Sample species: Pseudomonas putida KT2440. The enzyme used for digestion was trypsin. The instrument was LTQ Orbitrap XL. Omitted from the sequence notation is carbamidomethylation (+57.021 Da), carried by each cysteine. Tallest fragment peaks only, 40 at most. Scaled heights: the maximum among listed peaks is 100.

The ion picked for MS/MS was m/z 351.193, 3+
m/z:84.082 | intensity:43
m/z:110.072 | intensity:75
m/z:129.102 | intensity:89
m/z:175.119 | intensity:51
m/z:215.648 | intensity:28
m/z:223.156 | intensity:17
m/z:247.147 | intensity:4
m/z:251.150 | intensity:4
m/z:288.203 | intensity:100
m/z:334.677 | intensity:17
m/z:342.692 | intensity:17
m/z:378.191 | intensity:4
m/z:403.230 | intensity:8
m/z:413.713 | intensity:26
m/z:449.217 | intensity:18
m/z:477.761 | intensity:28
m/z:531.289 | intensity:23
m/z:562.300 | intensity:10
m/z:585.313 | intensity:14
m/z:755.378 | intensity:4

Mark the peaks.
175.119: y1, 288.203: y2, 403.230: y3, 531.289: y4, 334.677: y5(2+), 755.378: y6, 378.191: y6(2+), 413.713: y7(2+), 477.761: y8(2+), 84.082: imm. K-NH3, 110.072: imm. H

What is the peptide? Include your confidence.
PKASHQDLR
Certainty: 0.99

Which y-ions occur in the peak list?
y1, y2, y3, y4, y5, y6, y7 and y8.

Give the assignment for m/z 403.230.
The signal at m/z 403.230 corresponds to y3, namely the last 3 residues (DLR), charge 1+.

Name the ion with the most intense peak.
Peak m/z 288.203 -> y2: the last 2 residues (LR), charge 1+.

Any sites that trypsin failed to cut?
Missed sites: 1, after K2.